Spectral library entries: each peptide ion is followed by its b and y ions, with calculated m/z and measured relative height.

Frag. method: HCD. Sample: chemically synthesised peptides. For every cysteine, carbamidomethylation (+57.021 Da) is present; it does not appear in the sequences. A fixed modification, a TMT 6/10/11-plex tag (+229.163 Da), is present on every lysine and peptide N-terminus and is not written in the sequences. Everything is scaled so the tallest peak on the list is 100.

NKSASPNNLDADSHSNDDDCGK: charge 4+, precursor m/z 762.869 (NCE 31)
[433.297,20.0] (y2),[473.790,40.0] (b5^2)
[593.328,40.0] (y3),[636.359,20.0] (b8^2)
[637.330,20.0] (b14^3),[638.775,20.0] (y9^2)
[666.341,40.0] (b15^3),[682.291,60.0] (y10^2)
[704.355,20.0] (b16^3),[708.355,20.0] (y4)
[742.698,60.0] (b17^3),[750.415,60.0] (b10^2)
[775.323,20.0] (y12^2),[781.040,40.0] (b18^3)
[785.933,20.0] (b11^2),[819.382,60.0] (b19^3)
[823.382,40.0] (y5),[843.447,100.0] (b12^2)
[886.963,40.0] (b13^2),[938.409,20.0] (y6)
[1052.452,60.0] (y7),[1139.484,60.0] (y8)

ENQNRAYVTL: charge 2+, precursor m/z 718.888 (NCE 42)
[132.102,21.1] (y1),[233.150,76.3] (y2)
[332.218,10.5] (y3),[359.213,97.4] (b1)
[436.233,100.0] (b5^2),[471.751,43.4] (b6^2)
[473.256,71.0] (b2),[539.786,75.0] (y9^2)
[553.283,82.9] (b7^2),[601.314,77.6] (b3)
[602.817,26.3] (b8^2),[653.341,18.4] (b9^2)
[715.357,61.9] (b4),[722.420,7.9] (y6)
[836.462,14.5] (y7),[942.495,5.3] (b6)
[964.521,6.6] (y8),[1078.564,39.5] (y9)
[1105.559,19.7] (b7)

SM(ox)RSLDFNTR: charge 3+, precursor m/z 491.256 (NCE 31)
[175.119,29.5] (y1),[269.143,2.3] (y4^2)
[276.167,5.7] (y2),[310.673,13.6] (b3^2)
[317.202,3.4] (b1),[326.656,1.1] (y5^2)
[354.189,4.5] (b4^2),[383.198,1.1] (y6^2)
[390.210,11.4] (y3),[410.731,2.3] (b5^2)
[468.245,52.3] (b6^2),[504.765,8.0] (y8^2)
[537.278,100.0] (y4),[541.779,8.0] (b7^2)
[598.800,17.0] (b8^2),[649.324,9.1] (b9^2)
[652.305,46.6] (y5),[765.389,18.2] (y6)
[852.421,20.5] (y7)

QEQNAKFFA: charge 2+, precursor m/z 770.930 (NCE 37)
[237.123,4.0] (y2),[358.229,74.0] (b1)
[487.271,57.0] (b2),[579.338,100.0] (b6^2)
[615.330,31.0] (b3),[652.872,64.0] (b7^2)
[726.406,35.0] (b8^2),[729.373,35.0] (b4)
[741.450,26.0] (y4),[800.410,32.0] (b5)
[812.487,17.0] (y5),[926.530,14.0] (y6)
[1054.588,15.0] (y7),[1183.631,19.0] (y8)

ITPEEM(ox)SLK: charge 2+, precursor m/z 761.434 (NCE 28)
[376.276,21.0] (y1),[444.302,100.0] (b2)
[489.360,8.0] (y2),[539.786,7.0] (y7^2)
[576.392,9.0] (y3),[670.397,8.0] (b4)
[723.427,4.0] (y4),[799.440,7.0] (b5)
[852.470,3.0] (y5),[1078.565,32.0] (y7)
[1146.591,2.0] (b8)

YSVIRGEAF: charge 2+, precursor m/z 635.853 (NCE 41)
[166.086,36.0] (y1),[237.123,14.0] (y2)
[393.234,23.0] (b1),[424.763,11.0] (b5^2)
[480.266,51.0] (b2),[517.795,18.0] (b7^2)
[553.314,5.0] (b8^2),[579.334,100.0] (b3)
[692.418,46.0] (b4),[791.441,10.0] (y7)
[878.473,42.0] (y8)

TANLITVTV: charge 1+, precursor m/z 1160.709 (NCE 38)
[219.134,2.0] (y2),[331.218,21.0] (b1)
[402.255,23.0] (b2),[516.298,100.0] (b3)
[629.382,75.0] (b4),[742.466,34.0] (b5)
[843.514,21.0] (b6),[942.582,3.0] (b7)

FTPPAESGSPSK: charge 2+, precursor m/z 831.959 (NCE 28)
[376.276,10.0] (y1),[377.239,49.0] (b1)
[463.308,1.0] (y2),[478.286,100.0] (b2)
[544.793,5.0] (y9^2),[560.361,32.0] (y3)
[575.339,1.0] (b3),[593.319,73.0] (y10^2)
[643.843,8.0] (y11^2),[647.393,6.0] (y4)
[704.414,8.0] (y5),[743.429,4.0] (b5)
[791.446,16.0] (y6),[872.472,8.0] (b6)
[920.489,5.0] (y7),[959.504,2.0] (b7)
[991.526,3.0] (y8),[1016.525,1.0] (b8)
[1088.578,11.0] (y9),[1103.557,5.0] (b9)
[1185.631,40.0] (y10),[1286.679,8.0] (y11)

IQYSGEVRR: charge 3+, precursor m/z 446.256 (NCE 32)
[175.119,47.0] (y1),[215.648,75.0] (y3^2)
[308.680,11.0] (y5^2),[343.254,37.0] (b1)
[352.196,16.0] (y6^2),[433.728,8.0] (y7^2)
[471.313,100.0] (b2),[497.757,35.0] (y8^2)
[559.331,9.0] (y4),[581.825,30.0] (b8^2)
[616.353,18.0] (y5),[634.376,40.0] (b3)
[703.385,14.0] (y6),[721.408,14.0] (b4)
[778.430,12.0] (b5),[907.472,45.0] (b6)

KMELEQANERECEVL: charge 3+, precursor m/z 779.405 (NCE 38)
[132.102,11.0] (y1),[231.170,12.0] (y2)
[294.218,18.0] (b1^2),[359.738,14.0] (b2^2)
[424.259,100.0] (b3^2),[480.801,36.0] (b4^2)
[545.323,73.0] (b5^2),[587.428,16.0] (b1)
[609.352,58.0] (b6^2),[644.870,25.0] (b7^2)
[701.892,24.0] (b8^2),[718.469,2.0] (b2)
[766.413,21.0] (b9^2),[805.387,10.0] (y6)
[847.511,11.0] (b3),[908.985,4.0] (b11^2)
[934.430,3.0] (y7),[960.595,4.0] (b4)
[989.000,4.0] (b12^2),[1048.473,11.0] (y8)
[1053.522,18.0] (b13^2),[1103.056,3.0] (b14^2)
[1119.510,19.0] (y9),[1217.696,4.0] (b6)
[1247.568,16.0] (y10),[1288.734,2.0] (b7)
[1376.611,11.0] (y11),[1489.695,7.0] (y12)
[1749.778,2.0] (y14)